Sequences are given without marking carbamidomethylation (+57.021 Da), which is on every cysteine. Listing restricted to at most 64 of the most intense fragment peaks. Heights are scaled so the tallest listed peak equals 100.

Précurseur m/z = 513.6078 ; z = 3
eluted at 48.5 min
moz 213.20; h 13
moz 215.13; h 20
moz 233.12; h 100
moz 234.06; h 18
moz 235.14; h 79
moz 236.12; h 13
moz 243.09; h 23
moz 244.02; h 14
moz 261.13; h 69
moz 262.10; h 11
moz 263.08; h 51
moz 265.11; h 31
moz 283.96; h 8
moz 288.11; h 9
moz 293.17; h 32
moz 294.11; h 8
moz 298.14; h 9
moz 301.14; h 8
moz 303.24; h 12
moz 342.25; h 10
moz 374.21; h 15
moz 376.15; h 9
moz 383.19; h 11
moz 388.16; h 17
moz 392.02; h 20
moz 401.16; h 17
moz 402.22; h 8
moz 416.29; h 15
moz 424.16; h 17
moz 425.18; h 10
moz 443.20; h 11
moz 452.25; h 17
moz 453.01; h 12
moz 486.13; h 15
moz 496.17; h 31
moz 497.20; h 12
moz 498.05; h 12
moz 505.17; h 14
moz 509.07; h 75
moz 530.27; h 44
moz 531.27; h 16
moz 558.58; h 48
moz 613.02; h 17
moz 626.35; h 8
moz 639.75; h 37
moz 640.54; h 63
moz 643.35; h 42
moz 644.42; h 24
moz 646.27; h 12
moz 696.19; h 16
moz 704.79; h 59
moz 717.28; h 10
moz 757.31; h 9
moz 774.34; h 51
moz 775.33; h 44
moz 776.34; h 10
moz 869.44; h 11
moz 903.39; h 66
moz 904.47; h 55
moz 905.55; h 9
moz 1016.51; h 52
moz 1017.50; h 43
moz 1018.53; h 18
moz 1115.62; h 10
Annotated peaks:
| m/z | ion |
|---|---|
| 303.24 | y2 +RK |
| 416.29 | y3 +I |
| 530.27 | y4 +N |
| 643.35 | y5 +L |
| 774.34 | y6 +M |
| 388.16 | y6²⁺ |
| 903.39 | y7 +E |
| 452.25 | y7²⁺ |
| 1016.51 | y8 +I |
| 509.07 | y8²⁺ |
| 1115.62 | y9 +V |
| 558.58 | y9²⁺ |
| 639.75 | y10²⁺ +Y |
| 704.79 | y11²⁺ +E |
| 261.13 | b2 +ME |
| 424.16 | b3 +Y |
| 383.19 | b6²⁺ +VIE |
| 626.35 | y5-NH3 |
| 443.20 | y7-H2O²⁺ |
| 243.09 | b2-H2O |
| 374.21 | b6-H2O²⁺ |
| 496.17 | b8-H2O²⁺ |
| 233.12 | a2 |
| 505.17 | b4-H2O or b8²⁺ |
| 531.27 | y4 M+1 |
| 644.42 | y5 M+1 |
| 1017.50 | y8 M+1 |
Likeliest peptide: MEYVIEMLNIRK, probability 99%
Elemental formula: C68H115N17O19S2
Theoretical neutral mass: 1537.7997 Da
Share of listed intensity explained: 56%
Bond coverage: 10 of 11
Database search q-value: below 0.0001
From protein: Guanosine import ATP-binding protein NupO (nupO, O05253)
Residues: 1-12
Order not shown by the fragments: R11-K12

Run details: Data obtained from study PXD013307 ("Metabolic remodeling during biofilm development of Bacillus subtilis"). The sample analysed here came from Bacillus subtilis subsp. subtilis NCIB 3610 = ATCC 6051 = DSM 10. Conditions of this sample: strain: NCIB 3610; material: pellicle biofilm cells; time: 28 h. The peptides come from proteins digested with trypsin. Note that fragmentation was by HCD. Fragments were measured at unit resolution, so match them within 0.5 m/z.